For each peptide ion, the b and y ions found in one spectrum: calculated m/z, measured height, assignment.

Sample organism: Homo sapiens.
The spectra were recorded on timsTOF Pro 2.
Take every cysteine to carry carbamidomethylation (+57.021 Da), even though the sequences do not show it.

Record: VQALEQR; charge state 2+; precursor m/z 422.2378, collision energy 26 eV
	744.3999 : 428 y6
	616.3413 : 1000 y5
	545.3042 : 289 y4
	432.2201 : 639 y3
	412.2554 : 214 b4
	303.1775 : 351 y2
	299.1714 : 22 b3
	228.1343 : 157 b2

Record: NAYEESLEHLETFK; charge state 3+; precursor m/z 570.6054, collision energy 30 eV
	1232.6157 : 411 y10
	1103.5731 : 233 y9
	1016.5411 : 1000 y8
	903.4570 : 609 y7
	798.3831 : 527 y13^2+
	774.4145 : 835 y6
	762.8644 : 644 y12^2+
	681.3328 : 952 y11^2+
	637.3555 : 479 y5
	616.8115 : 856 y10^2+
	607.2358 : 356 b5
	552.2902 : 774 y9^2+
	524.2715 : 205 y4
	508.7742 : 500 y8^2+
	452.2322 : 562 y7^2+
	395.2289 : 459 y3
	387.7109 : 575 y6^2+
	349.1506 : 582 b3

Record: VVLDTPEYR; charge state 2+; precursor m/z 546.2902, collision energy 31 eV
	992.5048 : 167 y8
	893.4363 : 915 y7
	780.3522 : 1000 y6
	665.3253 : 770 y5
	564.2776 : 262 y4
	467.2249 : 243 y3
	338.1823 : 177 y2

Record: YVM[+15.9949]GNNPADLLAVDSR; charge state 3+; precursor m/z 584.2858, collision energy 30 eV
	1170.6113 : 85 y11
	1091.4827 : 206 b10
	1056.5684 : 374 y10
	978.3986 : 331 b9
	959.5156 : 93 y9
	888.4785 : 744 y8
	863.3716 : 189 b8
	794.3934 : 160 y15^2+
	792.3345 : 117 b7
	773.4516 : 409 y7
	695.2817 : 370 b6
	660.3675 : 1000 y6
	581.2388 : 178 b5
	547.2834 : 349 y5
	528.7878 : 160 y10^2+
	476.2463 : 334 y4
	467.1959 : 100 b4
	410.1744 : 146 b3
	377.1779 : 246 y3
	262.1510 : 342 y2

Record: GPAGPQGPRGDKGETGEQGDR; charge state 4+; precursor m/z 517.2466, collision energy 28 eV
	1248.5450 : 206 y12
	1076.4967 : 287 y10
	956.4488 : 382 y19^2+
	948.4017 : 721 y9
	920.9302 : 250 y18^2+
	892.4196 : 434 y17^2+
	891.3802 : 279 y8
	843.8931 : 221 y16^2+
	779.8638 : 743 y15^2+
	762.3376 : 632 y7
	751.3531 : 610 y14^2+
	703.3445 : 287 b15^2+
	661.2900 : 699 y6
	604.2686 : 390 y5
	596.2654 : 118 y11^2+
	565.2729 : 375 b7
	538.7520 : 441 y10^2+
	475.2260 : 551 y4
	381.6725 : 566 y7^2+
	347.1674 : 1000 y3
	283.1401 : 522 b4
	226.1186 : 588 b3

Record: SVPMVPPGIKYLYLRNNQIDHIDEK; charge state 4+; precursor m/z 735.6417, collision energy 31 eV
	1213.6450 : 791 y20^2+
	1031.5394 : 581 y16^2+
	967.4919 : 564 y15^2+
	885.9603 : 758 y14^2+
	829.4183 : 871 y13^2+
	756.3522 : 436 y6
	708.3749 : 774 b7
	641.3253 : 1000 y5
	415.2010 : 791 b4
	391.1823 : 581 y3
	276.1554 : 774 y2

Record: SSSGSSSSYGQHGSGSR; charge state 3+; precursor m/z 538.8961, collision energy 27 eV
	1209.5243 : 64 y12
	1152.4552 : 164 b12
	1035.4602 : 170 y10
	948.4282 : 199 y9
	785.3649 : 643 y8
	764.3246 : 398 y16^2+
	728.3434 : 170 y7
	720.8085 : 1000 y15^2+
	677.2925 : 772 y14^2+
	677.2687 : 257 b15^2+
	648.7818 : 696 y13^2+
	605.2658 : 556 y12^2+
	605.2420 : 415 b13^2+
	600.2849 : 310 y6
	561.7498 : 368 y11^2+
	518.2338 : 421 y10^2+
	474.7177 : 749 y9^2+
	463.2259 : 181 y5
	406.2045 : 421 y4
	393.1861 : 474 y8^2+
	300.6461 : 281 y6^2+

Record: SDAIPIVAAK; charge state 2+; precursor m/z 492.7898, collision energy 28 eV
	897.5404 : 40 y9
	782.5134 : 516 y8
	711.4763 : 139 y7
	696.3926 : 63 b7
	598.3923 : 1000 y6
	501.3395 : 79 y5
	484.2402 : 68 b5
	388.2554 : 79 y4
	387.1874 : 89 b4
	289.1870 : 161 y3
	274.1034 : 92 b3

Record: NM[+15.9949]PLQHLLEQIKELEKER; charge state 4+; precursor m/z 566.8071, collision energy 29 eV
	1172.6633 : 480 y9
	1044.6047 : 210 y8
	931.5207 : 600 y7
	896.9995 : 580 y14^2+
	803.4258 : 470 y6
	764.4407 : 350 y12^2+
	707.8986 : 1000 y11^2+
	674.3832 : 570 y5
	651.3566 : 90 y10^2+
	561.2991 : 320 y4
	262.0856 : 230 b2

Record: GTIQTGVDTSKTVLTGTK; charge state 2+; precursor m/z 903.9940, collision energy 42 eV
	1407.7689 : 226 y14
	1401.7584 : 419 b14
	1306.7213 : 495 y13
	1249.6998 : 108 y12
	1150.6313 : 387 y11
	960.4633 : 398 b10
	934.5568 : 452 y9
	847.5247 : 591 y8
	772.3835 : 269 b8
	719.4298 : 505 y7
	657.3566 : 645 b7
	618.3821 : 570 y6
	558.2882 : 312 b6
	519.3137 : 1000 y5
	501.2668 : 807 b5
	406.2296 : 108 y4
	400.2191 : 548 b4

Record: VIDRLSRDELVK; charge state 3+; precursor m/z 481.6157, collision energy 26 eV
	1197.6586 : 70 b10
	846.4680 : 172 y7
	684.4039 : 201 b6
	672.3857 : 240 y11^2+
	648.8671 : 1000 b11^2+
	615.8437 : 179 y10^2+
	603.3348 : 102 y5
	599.3329 : 617 b10^2+
	558.3302 : 112 y9^2+
	542.7909 : 646 b9^2+
	488.3079 : 77 y4
	484.2878 : 240 b4
	478.2696 : 380 b8^2+
	420.7561 : 265 b7^2+
	359.2653 : 233 y3
	246.1812 : 217 y2

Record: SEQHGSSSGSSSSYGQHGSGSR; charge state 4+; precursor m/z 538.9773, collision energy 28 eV
	1205.4666 : 54 b13
	1118.4344 : 395 b12
	1035.4602 : 354 y10
	1031.4025 : 139 b11
	948.4282 : 273 y9
	944.3704 : 211 b10
	857.3384 : 287 b9
	800.3170 : 269 b8
	785.3649 : 152 y8
	728.3434 : 130 y7
	713.2849 : 377 b7
	713.2793 : 390 b15^2+
	677.2925 : 368 y14^2+
	648.7818 : 453 y13^2+
	626.2529 : 296 b6
	605.2658 : 1000 y12^2+
	600.2849 : 152 y6
	561.7498 : 350 y11^2+
	539.2208 : 260 b5
	518.2338 : 327 y10^2+
	482.1994 : 309 b4
	474.7177 : 542 y9^2+
	463.2259 : 332 y5
	393.1861 : 318 y8^2+
	357.1461 : 345 b7^2+
	345.1405 : 242 b3
	319.1725 : 350 y3
	300.6461 : 430 y6^2+

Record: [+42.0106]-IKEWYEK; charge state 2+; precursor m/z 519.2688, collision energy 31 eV
	891.4247 : 197 b6
	762.3821 : 377 b5
	754.3406 : 1000 y5
	625.2980 : 869 y4
	599.3188 : 590 b4
	439.2187 : 623 y3
	413.2395 : 336 b3
	284.1969 : 795 b2